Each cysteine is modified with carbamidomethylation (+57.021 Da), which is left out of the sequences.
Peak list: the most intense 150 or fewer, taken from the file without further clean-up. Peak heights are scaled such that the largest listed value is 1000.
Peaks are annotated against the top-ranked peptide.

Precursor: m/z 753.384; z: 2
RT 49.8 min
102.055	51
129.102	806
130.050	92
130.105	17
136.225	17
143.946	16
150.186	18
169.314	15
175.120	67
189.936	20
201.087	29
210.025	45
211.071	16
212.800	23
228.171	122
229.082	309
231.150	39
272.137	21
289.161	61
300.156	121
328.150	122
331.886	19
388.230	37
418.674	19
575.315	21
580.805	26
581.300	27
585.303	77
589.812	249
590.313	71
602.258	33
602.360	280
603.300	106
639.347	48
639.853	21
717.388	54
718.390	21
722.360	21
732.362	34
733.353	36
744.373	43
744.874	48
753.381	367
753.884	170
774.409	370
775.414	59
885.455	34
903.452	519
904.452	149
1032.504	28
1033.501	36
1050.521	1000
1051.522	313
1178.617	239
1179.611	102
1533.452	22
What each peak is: 175.120 y1 +R; 289.161 y2 +N; 388.230 y3 +V; 602.360 y5 +TL; 717.388 y6 +D; 774.409 y7 +G; 903.452 y8 +E; 1050.521 y9 +F; 1178.617 y10 +K; 589.812 y10++; 639.347 y11++ +V; 229.082 b2 +(fo)-AE; 328.150 b3 +V; 732.362 b6 +KFE; 272.137 y2-NH3; 1032.504 y9-H2O; 1033.501 y9-NH3; 580.805 y10-H2O++; 581.300 y10-NH3++; 211.071 b2-H2O; 585.303 b5-H2O; 201.087 a2; 300.156 a3; 744.373 parent-H2O++; 744.874 parent-NH3++; 753.381 parent++; 228.171 internal VK; 102.055 imm(E); 590.313 y10++ isotope; 639.853 y11++ isotope; 718.390 y6 isotope; 753.884 parent++ isotope; 775.414 y7 isotope; 904.452 y8 isotope; 1051.522 y9 isotope; 1179.611 y10 isotope
Proposed sequence: (fo)-AEVKFEGDTLVNR (90%)
Molecular formula: C65H104N18O23; Monoisotopic mass: 1504.7522 Da; Cleavages seen: 10 of 12; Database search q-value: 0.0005; From protein: Green fluorescent protein (GFP, P42212); Residues: 110-122; Order not fixed by the main ion series: A1-E2, T9-L10

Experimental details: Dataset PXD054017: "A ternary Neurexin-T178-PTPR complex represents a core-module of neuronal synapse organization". Species in the dataset: Mus musculus and Rattus norvegicus. Experimental condition: genotype: T178B knockdown (shRNA); treatment: affinity purification with anti-PTPRS; method: Q Exactive HF-X, HCD top25. The protease here was trypsin.